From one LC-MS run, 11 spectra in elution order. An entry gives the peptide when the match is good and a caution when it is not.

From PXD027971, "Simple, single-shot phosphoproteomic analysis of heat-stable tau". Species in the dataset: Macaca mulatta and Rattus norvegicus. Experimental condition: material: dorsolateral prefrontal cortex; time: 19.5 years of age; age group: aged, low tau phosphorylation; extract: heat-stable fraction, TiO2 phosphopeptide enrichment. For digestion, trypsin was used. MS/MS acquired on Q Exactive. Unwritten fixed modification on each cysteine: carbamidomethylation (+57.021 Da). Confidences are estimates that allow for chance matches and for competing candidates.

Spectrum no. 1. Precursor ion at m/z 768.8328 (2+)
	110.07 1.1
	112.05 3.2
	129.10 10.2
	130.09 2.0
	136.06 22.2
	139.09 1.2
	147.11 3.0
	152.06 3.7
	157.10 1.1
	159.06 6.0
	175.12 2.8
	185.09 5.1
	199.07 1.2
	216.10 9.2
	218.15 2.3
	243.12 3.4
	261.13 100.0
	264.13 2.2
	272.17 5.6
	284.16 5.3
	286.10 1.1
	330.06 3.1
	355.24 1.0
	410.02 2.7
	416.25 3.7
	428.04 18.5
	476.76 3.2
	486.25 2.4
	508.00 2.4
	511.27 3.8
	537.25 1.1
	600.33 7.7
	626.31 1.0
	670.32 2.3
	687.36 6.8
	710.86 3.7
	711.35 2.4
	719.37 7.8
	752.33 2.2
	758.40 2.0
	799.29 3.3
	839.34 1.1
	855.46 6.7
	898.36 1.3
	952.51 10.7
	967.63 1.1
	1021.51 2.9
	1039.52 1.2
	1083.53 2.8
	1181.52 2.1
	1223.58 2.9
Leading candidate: SQSDS[+79.9663]PPASPSPTAK
Match confidence: 0.98
Identified fragments: {"147.11": "y1", "218.15": "y2", "416.25": "y4", "600.33": "y6", "687.36": "y7", "758.40": "y8", "855.46": "y9", "952.51": "y10", "476.76": "y10++", "216.10": "b2", "129.10": "y1-H2O", "130.09": "y1-NH3", "486.25": "y5-NH3", "511.27": "y11-H3PO4++", "1223.58": "y13-H3PO4", "199.07": "b2-NH3", "286.10": "b3-NH3", "752.33": "b8-H3PO4"}

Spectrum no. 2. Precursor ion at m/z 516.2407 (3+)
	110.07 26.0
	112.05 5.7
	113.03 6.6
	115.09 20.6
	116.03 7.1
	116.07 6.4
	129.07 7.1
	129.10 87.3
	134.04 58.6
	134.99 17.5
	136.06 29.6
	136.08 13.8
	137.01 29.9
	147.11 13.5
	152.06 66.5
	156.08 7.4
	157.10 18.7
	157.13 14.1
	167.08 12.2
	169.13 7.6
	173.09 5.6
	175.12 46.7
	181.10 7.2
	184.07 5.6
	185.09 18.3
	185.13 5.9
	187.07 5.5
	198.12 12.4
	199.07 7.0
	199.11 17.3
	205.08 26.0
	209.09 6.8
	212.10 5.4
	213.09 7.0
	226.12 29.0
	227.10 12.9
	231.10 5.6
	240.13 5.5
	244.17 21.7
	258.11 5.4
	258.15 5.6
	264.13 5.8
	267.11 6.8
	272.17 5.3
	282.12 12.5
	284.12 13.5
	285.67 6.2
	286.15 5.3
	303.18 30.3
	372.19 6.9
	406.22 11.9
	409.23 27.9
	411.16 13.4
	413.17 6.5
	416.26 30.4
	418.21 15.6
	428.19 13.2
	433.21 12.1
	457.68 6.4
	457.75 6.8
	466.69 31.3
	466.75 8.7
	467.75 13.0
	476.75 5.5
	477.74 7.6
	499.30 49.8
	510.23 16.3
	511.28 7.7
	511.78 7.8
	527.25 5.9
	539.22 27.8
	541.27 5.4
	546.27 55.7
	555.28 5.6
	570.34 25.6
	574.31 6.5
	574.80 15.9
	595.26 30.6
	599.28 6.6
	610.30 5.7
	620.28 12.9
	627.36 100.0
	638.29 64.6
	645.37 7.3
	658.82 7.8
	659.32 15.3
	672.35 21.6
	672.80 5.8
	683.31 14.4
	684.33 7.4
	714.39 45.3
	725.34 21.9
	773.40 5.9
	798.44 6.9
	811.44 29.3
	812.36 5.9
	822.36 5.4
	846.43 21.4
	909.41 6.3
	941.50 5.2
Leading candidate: VGSHEQPSGAT[+79.9663]LQR
Match confidence: 0.99
Identified fragments: {"175.12": "y1", "303.18": "y2", "416.26": "y3", "725.34": "y6", "812.36": "y7", "909.41": "y8", "157.10": "b2", "510.23": "b5", "638.29": "b6", "822.36": "b8", "286.15": "y2-NH3", "499.30": "y4-H3PO4", "570.34": "y5-H3PO4", "285.67": "y5-H3PO4++", "627.36": "y6-H3PO4", "714.39": "y7-H3PO4", "811.44": "y8-H3PO4", "406.22": "y8-H3PO4++", "226.12": "b3-H2O", "620.28": "b6-H2O", "129.10": "a2", "282.12": "internal GSH", "411.16": "internal GSHE", "110.07": "Imm-H"}

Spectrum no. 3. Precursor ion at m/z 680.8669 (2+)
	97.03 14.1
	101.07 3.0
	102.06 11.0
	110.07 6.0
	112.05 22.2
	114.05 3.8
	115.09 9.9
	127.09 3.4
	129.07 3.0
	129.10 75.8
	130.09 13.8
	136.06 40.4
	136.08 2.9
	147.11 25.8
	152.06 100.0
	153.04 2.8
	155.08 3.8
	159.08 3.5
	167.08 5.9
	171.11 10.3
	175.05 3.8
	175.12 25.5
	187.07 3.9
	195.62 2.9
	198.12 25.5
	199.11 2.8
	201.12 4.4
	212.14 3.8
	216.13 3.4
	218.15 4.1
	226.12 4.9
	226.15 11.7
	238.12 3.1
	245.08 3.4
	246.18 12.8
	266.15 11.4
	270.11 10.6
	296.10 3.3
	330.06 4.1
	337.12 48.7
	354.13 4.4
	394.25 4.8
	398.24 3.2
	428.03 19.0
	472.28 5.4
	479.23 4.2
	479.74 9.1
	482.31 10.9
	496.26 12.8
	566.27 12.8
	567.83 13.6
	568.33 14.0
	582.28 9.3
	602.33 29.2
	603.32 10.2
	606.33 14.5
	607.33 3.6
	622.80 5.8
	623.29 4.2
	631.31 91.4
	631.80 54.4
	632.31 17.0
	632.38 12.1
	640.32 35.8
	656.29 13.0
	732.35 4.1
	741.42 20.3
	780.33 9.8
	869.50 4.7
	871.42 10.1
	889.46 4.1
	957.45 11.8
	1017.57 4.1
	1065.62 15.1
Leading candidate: KS[+79.9663]PVKPTAPEVK
Match confidence: 0.90
Identified fragments: {"147.11": "y1", "246.18": "y2", "472.28": "y4", "741.42": "y7", "869.50": "y8", "1065.62": "y10", "296.10": "b2", "889.46": "b8", "129.10": "y1-H2O", "130.09": "y1-NH3", "567.83": "y11-H3PO4++", "198.12": "b2-H3PO4", "394.25": "b4-H3PO4", "1017.57": "b10-H3PO4", "102.06": "Imm-E", "568.33": "y11-H3PO4++ iso1"}

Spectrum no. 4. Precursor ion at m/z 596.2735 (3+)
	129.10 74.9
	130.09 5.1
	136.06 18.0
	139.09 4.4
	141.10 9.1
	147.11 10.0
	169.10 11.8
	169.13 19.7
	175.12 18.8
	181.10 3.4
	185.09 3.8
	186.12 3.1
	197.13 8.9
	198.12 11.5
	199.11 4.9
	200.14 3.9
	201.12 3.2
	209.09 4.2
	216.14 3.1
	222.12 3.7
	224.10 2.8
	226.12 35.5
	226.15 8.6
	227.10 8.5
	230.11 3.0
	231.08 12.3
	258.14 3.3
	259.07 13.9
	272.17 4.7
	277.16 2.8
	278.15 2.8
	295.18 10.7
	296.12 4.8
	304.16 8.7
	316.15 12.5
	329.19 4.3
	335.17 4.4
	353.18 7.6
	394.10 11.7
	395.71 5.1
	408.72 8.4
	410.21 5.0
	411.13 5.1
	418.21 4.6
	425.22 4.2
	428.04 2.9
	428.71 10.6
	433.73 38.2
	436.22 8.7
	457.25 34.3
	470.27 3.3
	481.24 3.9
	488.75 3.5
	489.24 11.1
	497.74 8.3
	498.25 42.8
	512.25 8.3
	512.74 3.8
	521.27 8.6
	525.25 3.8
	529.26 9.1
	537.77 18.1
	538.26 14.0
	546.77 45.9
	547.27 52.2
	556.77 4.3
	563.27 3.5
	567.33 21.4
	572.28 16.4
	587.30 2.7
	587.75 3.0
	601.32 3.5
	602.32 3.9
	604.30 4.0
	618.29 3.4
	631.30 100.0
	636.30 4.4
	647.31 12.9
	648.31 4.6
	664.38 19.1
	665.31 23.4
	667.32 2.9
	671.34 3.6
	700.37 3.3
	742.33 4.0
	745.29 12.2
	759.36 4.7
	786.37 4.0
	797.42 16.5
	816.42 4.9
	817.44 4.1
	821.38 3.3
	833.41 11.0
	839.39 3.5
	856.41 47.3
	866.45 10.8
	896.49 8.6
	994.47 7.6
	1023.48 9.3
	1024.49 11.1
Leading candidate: TQT[+79.9663]PPASPAPQPTEER
Match confidence: 0.80
Close rivals: T[+79.9663]QTPPASPAPQPTEER, 0.10; TQTPPAS[+79.9663]PAPQPTEER, 0.05
The site of the modification is ambiguous.
Identified fragments (best match): {"175.12": "y1", "304.16": "y2", "631.30": "y5", "316.15": "y5++", "759.36": "y6", "856.41": "y7", "428.71": "y7++", "1024.49": "y9", "230.11": "b2", "411.13": "b3", "742.33": "y6-NH3", "839.39": "y7-NH3", "547.27": "y10-H2O++", "394.10": "b3-NH3", "410.21": "b4-H3PO4", "665.31": "b7-H3PO4", "745.29": "b7-H2O", "833.41": "b9-H3PO4", "353.18": "internal PPAS", "521.27": "internal PPASPA"}

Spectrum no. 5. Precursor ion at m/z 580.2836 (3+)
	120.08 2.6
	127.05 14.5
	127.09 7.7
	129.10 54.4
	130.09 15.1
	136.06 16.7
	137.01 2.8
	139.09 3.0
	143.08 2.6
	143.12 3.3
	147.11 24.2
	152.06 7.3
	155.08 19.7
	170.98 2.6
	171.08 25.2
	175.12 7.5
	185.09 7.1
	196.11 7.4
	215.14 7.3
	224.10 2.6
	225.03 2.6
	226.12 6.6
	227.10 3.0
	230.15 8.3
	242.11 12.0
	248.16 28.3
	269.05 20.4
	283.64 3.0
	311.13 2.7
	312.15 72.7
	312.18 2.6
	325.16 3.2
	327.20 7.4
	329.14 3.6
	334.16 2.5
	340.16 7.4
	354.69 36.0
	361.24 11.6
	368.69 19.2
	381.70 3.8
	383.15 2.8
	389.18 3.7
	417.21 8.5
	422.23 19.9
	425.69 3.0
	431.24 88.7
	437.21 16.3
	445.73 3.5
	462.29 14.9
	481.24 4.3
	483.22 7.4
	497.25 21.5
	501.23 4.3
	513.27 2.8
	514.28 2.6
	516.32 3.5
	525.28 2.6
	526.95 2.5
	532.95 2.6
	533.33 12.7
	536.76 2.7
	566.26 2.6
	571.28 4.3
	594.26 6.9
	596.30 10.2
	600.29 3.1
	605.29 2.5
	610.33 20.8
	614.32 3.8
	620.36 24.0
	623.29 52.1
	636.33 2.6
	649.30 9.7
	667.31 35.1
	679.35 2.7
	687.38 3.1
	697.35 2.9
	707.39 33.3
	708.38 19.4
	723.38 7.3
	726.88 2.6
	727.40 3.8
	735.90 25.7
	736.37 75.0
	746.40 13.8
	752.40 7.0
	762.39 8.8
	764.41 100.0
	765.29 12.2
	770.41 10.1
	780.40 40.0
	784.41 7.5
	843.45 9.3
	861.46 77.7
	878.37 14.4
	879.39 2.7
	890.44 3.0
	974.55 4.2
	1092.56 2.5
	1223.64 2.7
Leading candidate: TS[+79.9663]PGRADLPGSSATLTK
Match confidence: 0.98
Identified fragments: {"147.11": "y1", "248.16": "y2", "361.24": "y3", "462.29": "y4", "533.33": "y5", "620.36": "y6", "707.39": "y7", "764.41": "y8", "861.46": "y9", "431.24": "y9++", "974.55": "y10", "687.38": "y14++", "735.90": "y15++", "269.05": "b2", "765.29": "b7", "383.15": "b7++", "878.37": "b8", "129.10": "y1-H2O", "130.09": "y1-NH3", "230.15": "y2-H2O", "746.40": "y8-H2O", "843.45": "y9-H2O", "422.23": "y9-H2O++", "770.41": "y16-H3PO4++", "171.08": "b2-H3PO4", "667.31": "b7-H3PO4", "334.16": "b7-H3PO4++", "780.40": "b8-H3PO4", "697.35": "b15-H3PO4++", "127.09": "internal PG-CO", "155.08": "internal PG", "215.14": "internal TL", "224.10": "internal PGS-H2O", "242.11": "internal PGS", "329.14": "internal PGSS", "497.25": "internal PGRAD", "501.23": "internal PGSSAT", "610.33": "internal PGRADL"}

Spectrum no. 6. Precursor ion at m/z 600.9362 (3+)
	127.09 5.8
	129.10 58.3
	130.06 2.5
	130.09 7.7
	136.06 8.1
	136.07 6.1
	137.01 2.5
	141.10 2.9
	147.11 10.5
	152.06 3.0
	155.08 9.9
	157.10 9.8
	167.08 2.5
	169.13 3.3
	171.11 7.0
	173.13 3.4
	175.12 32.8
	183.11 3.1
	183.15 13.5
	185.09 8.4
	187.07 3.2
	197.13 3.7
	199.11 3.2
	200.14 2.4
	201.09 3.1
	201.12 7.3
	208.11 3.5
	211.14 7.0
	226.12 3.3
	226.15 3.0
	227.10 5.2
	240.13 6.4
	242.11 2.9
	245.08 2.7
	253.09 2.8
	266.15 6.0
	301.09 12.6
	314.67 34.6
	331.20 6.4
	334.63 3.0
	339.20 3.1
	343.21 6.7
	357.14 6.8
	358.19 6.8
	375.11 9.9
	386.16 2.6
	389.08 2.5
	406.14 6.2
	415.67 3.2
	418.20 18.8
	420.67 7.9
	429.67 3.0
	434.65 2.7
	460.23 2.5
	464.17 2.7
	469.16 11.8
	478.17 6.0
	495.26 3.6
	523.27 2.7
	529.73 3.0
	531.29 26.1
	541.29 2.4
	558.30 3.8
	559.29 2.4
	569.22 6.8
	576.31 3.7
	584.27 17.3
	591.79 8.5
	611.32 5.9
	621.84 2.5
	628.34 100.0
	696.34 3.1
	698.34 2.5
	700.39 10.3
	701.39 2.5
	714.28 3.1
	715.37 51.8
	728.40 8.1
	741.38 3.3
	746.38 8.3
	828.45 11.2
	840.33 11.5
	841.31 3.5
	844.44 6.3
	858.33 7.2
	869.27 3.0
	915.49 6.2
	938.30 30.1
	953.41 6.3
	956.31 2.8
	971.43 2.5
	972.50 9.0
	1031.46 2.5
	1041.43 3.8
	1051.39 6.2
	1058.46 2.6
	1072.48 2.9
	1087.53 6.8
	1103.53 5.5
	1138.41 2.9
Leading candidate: QPS[+79.9663]PSHDGSLSPLQDR
Match confidence: 0.95
Identified fragments: {"175.12": "y1", "418.20": "y3", "531.29": "y4", "266.15": "y4++", "628.34": "y5", "314.67": "y5++", "715.37": "y6", "358.19": "y6++", "828.45": "y7", "915.49": "y8", "972.50": "y9", "1087.53": "y10", "226.12": "b2", "611.32": "y5-NH3", "698.34": "y6-NH3", "696.34": "y13-NH3++", "208.11": "b2-H2O", "375.11": "b3-H2O", "406.14": "b7-H2O++", "869.27": "b8-NH3", "434.65": "b8-H2O++", "956.31": "b9-NH3", "478.17": "b9-H2O++", "157.10": "internal PS-CO", "167.08": "internal PS-H2O", "173.13": "internal SL-CO", "183.11": "internal SL-H2O", "183.15": "internal PL-CO", "185.09": "internal PS", "201.12": "internal SL", "211.14": "internal PL", "253.09": "internal HD", "339.20": "internal PLQ"}
Further peaks fit a co-eluting peptide: KAWGNNQDGVVASQPAR (3+), giving b2 200.14, y3 343.21, y5 558.30, y7 728.40, b9 971.43

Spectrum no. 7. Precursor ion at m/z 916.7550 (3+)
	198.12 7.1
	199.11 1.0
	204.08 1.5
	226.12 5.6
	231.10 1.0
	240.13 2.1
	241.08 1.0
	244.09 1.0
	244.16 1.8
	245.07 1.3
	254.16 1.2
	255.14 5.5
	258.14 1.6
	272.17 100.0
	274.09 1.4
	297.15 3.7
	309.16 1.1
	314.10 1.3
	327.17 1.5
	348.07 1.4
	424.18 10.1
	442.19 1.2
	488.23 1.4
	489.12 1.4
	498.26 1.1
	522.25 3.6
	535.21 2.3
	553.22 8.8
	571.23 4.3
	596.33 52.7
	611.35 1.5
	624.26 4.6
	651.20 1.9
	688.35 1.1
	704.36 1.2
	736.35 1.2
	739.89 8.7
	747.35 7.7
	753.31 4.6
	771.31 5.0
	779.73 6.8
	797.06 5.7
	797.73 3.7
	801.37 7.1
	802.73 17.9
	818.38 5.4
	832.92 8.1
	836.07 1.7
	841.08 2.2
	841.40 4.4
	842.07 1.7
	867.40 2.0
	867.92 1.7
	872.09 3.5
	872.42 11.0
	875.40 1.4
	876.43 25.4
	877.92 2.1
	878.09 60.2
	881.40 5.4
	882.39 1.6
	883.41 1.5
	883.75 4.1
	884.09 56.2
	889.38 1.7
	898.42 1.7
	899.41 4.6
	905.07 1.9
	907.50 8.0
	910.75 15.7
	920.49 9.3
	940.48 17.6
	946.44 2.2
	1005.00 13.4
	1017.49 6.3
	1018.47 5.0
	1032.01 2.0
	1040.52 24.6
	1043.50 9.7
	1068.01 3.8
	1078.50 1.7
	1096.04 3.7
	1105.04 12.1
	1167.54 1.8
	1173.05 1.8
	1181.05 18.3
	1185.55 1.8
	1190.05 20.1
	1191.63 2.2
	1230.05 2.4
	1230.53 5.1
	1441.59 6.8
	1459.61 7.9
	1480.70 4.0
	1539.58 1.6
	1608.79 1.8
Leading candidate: EDS[+79.9663]KEAEKSGEATDGARPQALPEPR
Match confidence: 0.99
Identified fragments: {"272.17": "y2", "498.26": "y4", "611.35": "y5", "907.50": "y8", "596.33": "y11++", "704.36": "y13++", "739.89": "y14++", "832.92": "y16++", "876.43": "y17++", "940.48": "y18++", "1005.00": "y19++", "1040.52": "y20++", "1105.04": "y21++", "779.73": "y22+++", "245.07": "b2", "254.16": "y2-H2O", "255.14": "y2-NH3", "867.92": "y17-NH3++", "1032.01": "y20-NH3++", "1096.04": "y21-H2O++", "314.10": "b3-H3PO4", "442.19": "b4-H3PO4", "651.20": "b5-H2O", "771.31": "b7-H3PO4", "899.41": "b8-H3PO4", "1459.61": "b14-H3PO4", "1539.58": "b14-H2O", "1190.05": "b23-H3PO4++", "1230.05": "b23-H2O++", "1230.53": "b23-NH3++", "884.09": "precursor-H3PO4+++", "910.75": "precursor-H2O+++", "198.12": "internal PQ-CO", "226.12": "internal PQ", "240.13": "internal KE-H2O", "244.09": "internal DGA", "258.14": "internal KE", "297.15": "internal PQA"}

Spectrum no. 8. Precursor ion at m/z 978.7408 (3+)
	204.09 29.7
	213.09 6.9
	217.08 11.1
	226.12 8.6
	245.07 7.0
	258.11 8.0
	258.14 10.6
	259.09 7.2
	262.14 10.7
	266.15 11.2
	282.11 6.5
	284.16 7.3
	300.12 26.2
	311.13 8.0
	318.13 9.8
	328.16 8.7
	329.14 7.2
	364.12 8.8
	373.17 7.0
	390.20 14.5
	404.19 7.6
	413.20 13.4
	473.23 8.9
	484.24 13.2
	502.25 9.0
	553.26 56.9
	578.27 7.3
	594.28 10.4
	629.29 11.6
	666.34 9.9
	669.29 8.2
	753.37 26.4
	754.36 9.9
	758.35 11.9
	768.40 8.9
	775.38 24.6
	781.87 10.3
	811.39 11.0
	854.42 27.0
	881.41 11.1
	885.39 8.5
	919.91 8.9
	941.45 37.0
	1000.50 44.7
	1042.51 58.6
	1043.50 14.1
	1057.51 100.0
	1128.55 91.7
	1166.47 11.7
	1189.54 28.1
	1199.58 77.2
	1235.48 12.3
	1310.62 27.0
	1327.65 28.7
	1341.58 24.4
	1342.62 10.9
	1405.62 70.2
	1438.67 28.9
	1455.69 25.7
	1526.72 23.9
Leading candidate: SEKQSS[+79.9663]PDQVS[+79.9663]PVSEM[+15.9949]TSTSLYQDK
Match confidence: 0.70
Close rivals: SEKQS[+79.9663]SPDQVS[+79.9663]PVSEM[+15.9949]TSTSLYQDK, 0.25
The site of the modification is ambiguous.
Identified fragments (best match): {"262.14": "y2", "390.20": "y3", "553.26": "y4", "666.34": "y5", "753.37": "y6", "854.42": "y7", "941.45": "y8", "1042.51": "y9", "1189.54": "y10", "1405.62": "y12", "217.08": "b2", "473.23": "b4", "1166.47": "b10", "373.17": "y3-NH3", "629.29": "b6-H3PO4", "1235.48": "b11-H3PO4", "266.15": "internal PVS-H2O", "284.16": "internal PVS", "413.20": "internal PVSE"}

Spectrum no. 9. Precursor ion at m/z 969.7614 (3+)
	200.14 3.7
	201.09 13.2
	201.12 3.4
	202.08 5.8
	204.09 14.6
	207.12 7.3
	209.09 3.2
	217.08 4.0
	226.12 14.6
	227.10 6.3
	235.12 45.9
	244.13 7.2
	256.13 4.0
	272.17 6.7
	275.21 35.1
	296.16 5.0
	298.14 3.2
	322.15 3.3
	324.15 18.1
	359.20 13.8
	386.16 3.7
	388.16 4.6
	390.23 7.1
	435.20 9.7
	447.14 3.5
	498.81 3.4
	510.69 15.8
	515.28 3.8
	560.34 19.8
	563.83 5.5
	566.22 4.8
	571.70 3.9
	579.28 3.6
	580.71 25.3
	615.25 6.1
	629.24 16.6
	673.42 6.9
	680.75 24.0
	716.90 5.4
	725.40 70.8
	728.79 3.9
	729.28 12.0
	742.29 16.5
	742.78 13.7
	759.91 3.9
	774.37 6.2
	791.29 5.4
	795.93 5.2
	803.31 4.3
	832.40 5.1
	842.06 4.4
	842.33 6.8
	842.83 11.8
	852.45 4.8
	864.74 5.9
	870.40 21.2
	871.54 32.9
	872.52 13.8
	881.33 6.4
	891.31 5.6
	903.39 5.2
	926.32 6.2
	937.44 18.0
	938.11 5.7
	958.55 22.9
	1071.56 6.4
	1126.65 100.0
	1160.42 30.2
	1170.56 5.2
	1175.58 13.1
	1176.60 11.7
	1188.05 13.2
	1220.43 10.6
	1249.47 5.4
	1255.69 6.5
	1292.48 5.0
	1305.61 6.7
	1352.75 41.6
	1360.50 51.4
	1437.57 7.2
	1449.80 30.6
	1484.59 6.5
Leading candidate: AEPHSEDDSHDAS[+79.9663]PPEPASPTIGLDKK
Match confidence: 0.98
Identified fragments: {"275.21": "y2", "390.23": "y3", "560.34": "y5", "673.42": "y6", "958.55": "y9", "1126.65": "y11", "563.83": "y11++", "1255.69": "y12", "1352.75": "y13", "1449.80": "y14", "725.40": "y14++", "201.09": "b2", "298.14": "b3", "435.20": "b4", "881.33": "b8", "1220.43": "b11", "891.31": "b16++", "716.90": "y14-NH3++", "759.91": "y15-H3PO4++", "1188.05": "y23-H3PO4++", "1360.50": "b13-H3PO4", "680.75": "b13-H3PO4++", "729.28": "b14-H3PO4++", "842.33": "b16-H3PO4++", "207.12": "internal PH-CO", "209.09": "internal EP-H2O", "217.08": "internal SE", "227.10": "internal EP", "235.12": "internal PH", "244.13": "internal DK", "256.13": "internal PAS", "322.15": "internal PHS", "324.15": "internal PPE", "447.14": "internal SEDD", "566.22": "internal PHSED", "579.28": "internal PPEPAS", "842.83": "b16-H3PO4++ iso1"}

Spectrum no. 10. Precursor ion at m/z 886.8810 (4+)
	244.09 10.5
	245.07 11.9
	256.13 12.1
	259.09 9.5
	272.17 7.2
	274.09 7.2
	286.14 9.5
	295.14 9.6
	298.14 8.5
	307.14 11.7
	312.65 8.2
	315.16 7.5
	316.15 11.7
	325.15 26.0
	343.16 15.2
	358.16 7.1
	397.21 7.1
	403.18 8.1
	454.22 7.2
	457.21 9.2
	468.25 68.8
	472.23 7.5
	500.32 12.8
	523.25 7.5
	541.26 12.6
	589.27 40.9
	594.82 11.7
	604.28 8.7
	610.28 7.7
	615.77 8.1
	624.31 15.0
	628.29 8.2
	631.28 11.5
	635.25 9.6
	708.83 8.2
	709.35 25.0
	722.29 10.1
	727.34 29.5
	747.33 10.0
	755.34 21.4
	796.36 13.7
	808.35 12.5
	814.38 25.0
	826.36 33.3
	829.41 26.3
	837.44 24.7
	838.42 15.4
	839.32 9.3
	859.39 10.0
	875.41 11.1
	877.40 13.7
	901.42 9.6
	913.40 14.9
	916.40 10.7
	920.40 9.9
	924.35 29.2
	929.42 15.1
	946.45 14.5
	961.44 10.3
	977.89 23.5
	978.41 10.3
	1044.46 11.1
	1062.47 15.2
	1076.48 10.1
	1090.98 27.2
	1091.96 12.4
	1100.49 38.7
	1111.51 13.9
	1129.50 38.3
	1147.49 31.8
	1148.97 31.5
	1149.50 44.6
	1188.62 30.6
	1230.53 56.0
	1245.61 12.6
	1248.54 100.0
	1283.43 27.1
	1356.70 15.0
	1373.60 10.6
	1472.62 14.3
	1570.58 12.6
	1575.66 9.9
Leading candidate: GEGSSSLHASSFTPGTSPTSVSSLDEDSDSS[+79.9663]PSHK
Match confidence: 0.80
Close rivals: GEGSSSLHASSFTPGTSPTSVSSLDEDSDS[+79.9663]SPSHK, 0.05
The site of the modification is ambiguous.
Identified fragments (best match): {"468.25": "y4", "635.25": "y5", "722.29": "y6", "924.35": "y8", "1283.43": "y11", "1570.58": "y14", "977.89": "y18++", "1148.97": "y22++", "244.09": "b3", "755.34": "b8", "826.36": "b9", "913.40": "b10", "457.21": "b10++", "1147.49": "b12", "1248.54": "b13", "624.31": "y6-H3PO4", "312.65": "y6-H3PO4++", "1472.62": "y14-H3PO4", "808.35": "b9-H2O", "1129.50": "b12-H2O", "1230.53": "b13-H2O", "615.77": "b13-H2O++", "929.42": "b20-H2O++", "245.07": "internal DE", "256.13": "internal TPG", "286.14": "internal TSP", "298.14": "internal SLD-H2O", "316.15": "internal SLD", "343.16": "internal PGTS", "358.16": "internal LDE", "403.18": "internal SSLD", "541.26": "internal PGTSPT"}

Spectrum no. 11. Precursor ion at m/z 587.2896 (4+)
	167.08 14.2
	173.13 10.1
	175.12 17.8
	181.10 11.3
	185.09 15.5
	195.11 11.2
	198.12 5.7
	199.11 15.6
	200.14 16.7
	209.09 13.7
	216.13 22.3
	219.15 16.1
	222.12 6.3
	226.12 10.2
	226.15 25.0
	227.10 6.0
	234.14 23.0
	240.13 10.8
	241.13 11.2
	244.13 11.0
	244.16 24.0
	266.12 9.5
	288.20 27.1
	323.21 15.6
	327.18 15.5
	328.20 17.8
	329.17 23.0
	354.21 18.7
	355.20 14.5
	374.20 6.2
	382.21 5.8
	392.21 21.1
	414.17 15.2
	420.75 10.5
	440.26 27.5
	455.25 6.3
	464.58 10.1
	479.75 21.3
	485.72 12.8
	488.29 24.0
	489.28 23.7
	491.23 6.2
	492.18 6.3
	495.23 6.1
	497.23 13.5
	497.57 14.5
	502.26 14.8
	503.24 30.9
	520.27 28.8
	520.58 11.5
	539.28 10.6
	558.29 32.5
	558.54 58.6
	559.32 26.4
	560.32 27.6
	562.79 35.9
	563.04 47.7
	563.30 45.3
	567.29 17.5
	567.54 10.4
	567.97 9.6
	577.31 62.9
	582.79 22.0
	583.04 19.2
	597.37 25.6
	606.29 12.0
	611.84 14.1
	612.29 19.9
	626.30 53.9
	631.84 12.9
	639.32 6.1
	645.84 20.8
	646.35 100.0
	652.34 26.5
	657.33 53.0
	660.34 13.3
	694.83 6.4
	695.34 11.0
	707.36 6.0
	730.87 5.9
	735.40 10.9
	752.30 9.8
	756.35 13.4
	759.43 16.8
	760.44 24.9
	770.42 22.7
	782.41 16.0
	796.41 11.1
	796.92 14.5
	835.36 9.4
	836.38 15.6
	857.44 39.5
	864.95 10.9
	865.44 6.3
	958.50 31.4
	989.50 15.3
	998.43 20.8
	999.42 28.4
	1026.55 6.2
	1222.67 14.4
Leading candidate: TRS[+79.9663]LPDRTPFHTSLHQGTSK
Match confidence: 0.75
Close rivals: T[+79.9663]RSLPDRTPFHTSLHQGTSK, 0.20
The site of the modification is ambiguous.
Identified fragments (best match): {"234.14": "y2", "392.21": "y4", "520.27": "y5", "657.33": "y6", "329.17": "y6++", "770.42": "y7", "857.44": "y8", "958.50": "y9", "479.75": "y9++", "626.30": "b10++", "694.83": "b11++", "497.23": "b12+++", "216.13": "y2-H2O", "374.20": "y4-H2O", "502.26": "y5-H2O", "503.24": "y5-NH3", "639.32": "y6-H2O", "539.28": "y10-H2O++", "241.13": "b2-NH3", "327.18": "b3-H3PO4", "440.26": "b4-H3PO4", "652.34": "b6-H3PO4", "455.25": "b8-H3PO4++", "495.23": "b8-H2O++", "577.31": "b10-H3PO4++", "645.84": "b11-H3PO4++", "796.41": "b14-H3PO4++", "864.95": "b15-H3PO4++", "562.79": "precursor-H3PO4++++", "582.79": "precursor-H2O++++", "583.04": "precursor-NH3++++", "567.29": "internal PDRTP", "497.57": "b12+++ iso1", "563.04": "precursor-H3PO4++++ iso1", "796.92": "b14-H3PO4++ iso1"}